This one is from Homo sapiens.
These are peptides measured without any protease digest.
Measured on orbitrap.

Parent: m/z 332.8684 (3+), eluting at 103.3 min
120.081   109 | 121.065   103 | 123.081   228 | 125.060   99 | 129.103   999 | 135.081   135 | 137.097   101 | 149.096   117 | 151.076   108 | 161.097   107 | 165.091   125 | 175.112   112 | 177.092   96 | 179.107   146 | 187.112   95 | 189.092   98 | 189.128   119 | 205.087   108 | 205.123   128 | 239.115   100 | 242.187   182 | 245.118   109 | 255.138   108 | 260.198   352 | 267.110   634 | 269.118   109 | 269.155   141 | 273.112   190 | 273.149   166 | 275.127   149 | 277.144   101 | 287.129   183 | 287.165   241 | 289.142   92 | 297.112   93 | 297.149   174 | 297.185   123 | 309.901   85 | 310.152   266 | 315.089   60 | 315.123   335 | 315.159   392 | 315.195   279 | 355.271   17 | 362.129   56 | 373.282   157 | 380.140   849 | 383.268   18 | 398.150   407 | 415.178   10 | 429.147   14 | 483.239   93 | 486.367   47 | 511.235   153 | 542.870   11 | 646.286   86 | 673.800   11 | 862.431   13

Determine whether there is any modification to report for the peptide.
No.

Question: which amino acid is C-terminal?
Leucine or isoleucine, i.e. L/I.

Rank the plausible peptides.
HEMIILKL 99%

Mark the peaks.
260.198  y2 +KL
373.282  y3 +L
486.367  y4 +I
267.110  b2 +HE
398.150  b3 +M
511.235  b4 +I
242.187  y2-H2O
355.271  y3-H2O
380.140  b3-H2O
239.115  a2
483.239  a4

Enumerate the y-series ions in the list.
y2, y3 and y4.

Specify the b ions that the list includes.
b2, b3 and b4.

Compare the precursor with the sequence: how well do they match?
m/z calculated: 332.8685. Resulting error: -0.4 ppm.

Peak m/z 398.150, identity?
The peak at m/z 398.150 is the ion b3, which here means the first 3 residues (HEM), charge 1+.